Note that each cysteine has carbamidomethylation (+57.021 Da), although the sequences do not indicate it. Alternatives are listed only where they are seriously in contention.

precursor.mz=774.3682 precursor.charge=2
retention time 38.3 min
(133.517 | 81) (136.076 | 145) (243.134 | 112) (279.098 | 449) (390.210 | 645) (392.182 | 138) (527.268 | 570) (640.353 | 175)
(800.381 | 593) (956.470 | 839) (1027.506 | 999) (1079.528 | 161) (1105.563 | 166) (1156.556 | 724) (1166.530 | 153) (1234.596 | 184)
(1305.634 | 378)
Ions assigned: {"136.076": "imm Y", "243.134": "int IE", "279.098": "b2", "390.210": "y3", "392.182": "b3", "527.268": "y4", "640.353": "y5", "800.381": "y6", "956.470": "y7", "1027.506": "y8", "1156.556": "y9"}
Match: YDIEAK(fo)CLHNTR
Match probability: 90%
Share of listed intensity explained: 83%; Bond coverage: 8 of 11; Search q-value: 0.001; Protein: Troponin I, slow skeletal muscle (Tnni1, Q9WUZ5); Residues: 81-92; Taxon: Mus musculus; Neutral mass: 1546.722 Da; Residues the ladder does not order: Y1-D2, N10-R12

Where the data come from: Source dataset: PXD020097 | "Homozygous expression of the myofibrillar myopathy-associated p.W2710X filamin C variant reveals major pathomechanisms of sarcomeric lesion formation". Material from Mus musculus was analysed. Sample conditions: material: soleus muscle fiber sarcoplasm, laser-microdissected; extract: tryptic digest. The peptides result from digestion with trypsin. The peptides were measured on Q Exactive.